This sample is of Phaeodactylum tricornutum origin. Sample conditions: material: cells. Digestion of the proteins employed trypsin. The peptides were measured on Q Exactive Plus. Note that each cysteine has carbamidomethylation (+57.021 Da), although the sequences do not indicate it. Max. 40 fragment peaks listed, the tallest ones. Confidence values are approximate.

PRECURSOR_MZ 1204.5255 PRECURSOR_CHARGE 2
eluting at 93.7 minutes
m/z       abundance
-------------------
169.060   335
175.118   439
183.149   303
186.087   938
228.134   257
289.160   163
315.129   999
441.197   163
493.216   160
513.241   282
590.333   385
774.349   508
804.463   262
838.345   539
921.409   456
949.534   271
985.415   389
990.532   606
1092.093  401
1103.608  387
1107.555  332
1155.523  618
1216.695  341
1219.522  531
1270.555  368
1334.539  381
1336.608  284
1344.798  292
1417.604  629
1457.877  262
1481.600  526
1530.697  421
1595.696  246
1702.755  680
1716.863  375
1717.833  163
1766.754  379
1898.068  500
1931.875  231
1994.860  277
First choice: GQEVDLGDIFDSFFGGGSSGM(ox)GGR, 0.99
PTMs: oxidation on M21
Matched intensity: 50%
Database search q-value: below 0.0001
Protein match: Molecular chaperone DnaJ (PTTT1_LOCUS7424, A0A8J9S3G5)
Interpreted peaks: 175.12 = y1; 289.16 = y3; 493.22 = y5; 838.35 = y10; 985.42 = y11; 1219.52 = y13; 1334.54 = y14; 1481.60 = y15; 1766.75 = y18; 1994.86 = y20; 186.09 = b2; 315.13 = b3; 774.35 = y10-CH4SO; 921.41 = y11-CH4SO; 1417.60 = y15-CH4SO; 1530.70 = y16-CH4SO; 169.06 = b2-NH3